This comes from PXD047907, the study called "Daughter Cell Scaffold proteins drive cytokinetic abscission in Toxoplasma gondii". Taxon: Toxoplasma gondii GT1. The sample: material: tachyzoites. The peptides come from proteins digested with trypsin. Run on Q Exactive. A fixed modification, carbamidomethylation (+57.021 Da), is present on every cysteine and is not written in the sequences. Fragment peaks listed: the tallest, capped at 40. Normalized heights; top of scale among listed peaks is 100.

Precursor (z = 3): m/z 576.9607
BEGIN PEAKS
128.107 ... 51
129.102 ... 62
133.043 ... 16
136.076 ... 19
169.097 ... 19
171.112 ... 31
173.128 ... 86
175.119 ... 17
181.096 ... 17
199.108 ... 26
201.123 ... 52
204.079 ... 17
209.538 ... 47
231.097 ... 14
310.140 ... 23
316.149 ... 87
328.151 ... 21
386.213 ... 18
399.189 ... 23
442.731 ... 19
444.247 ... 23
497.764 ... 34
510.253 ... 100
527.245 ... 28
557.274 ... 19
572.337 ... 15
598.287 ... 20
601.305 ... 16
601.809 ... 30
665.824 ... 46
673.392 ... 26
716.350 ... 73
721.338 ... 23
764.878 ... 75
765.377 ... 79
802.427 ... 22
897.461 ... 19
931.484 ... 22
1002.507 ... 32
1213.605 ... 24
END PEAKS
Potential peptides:
* VTPTEAQAEETKKPAE: 99%
Modified residues: none | Molecular formula: C73H121N19O29 | Calculated mass: 1727.8578 Da | Mass error: +1.5 ppm | Share of listed intensity explained: 70% | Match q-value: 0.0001 | Source protein: S15 sporozoite-expressed protein (TGGT1_202390, S7WAF1) | Measured neutral mass: 1727.860 Da
Assigned peaks: int PA = 169.097; int TP-CO = 171.112; a(2) = 173.128; int TP-H2O = 181.096; int TP = 199.108; b(2) = 201.123; int TE = 231.097; int PTE-H2O = 310.140; y(3) = 316.149; int PTE = 328.151; int PTEA = 399.189; y(4) = 444.247; b(5)-H2O = 510.253; int PTEAQ = 527.245; y(10)-NH3++ = 557.274; y(5) = 572.337; y(11)++ = 601.305; y(12)++ = 665.824; y(6) = 673.392; y(13)++ = 716.350; y(14)++ = 764.878; y(14)++ isotope = 765.377; y(7) = 802.427; y(8) = 931.484; y(9) = 1002.507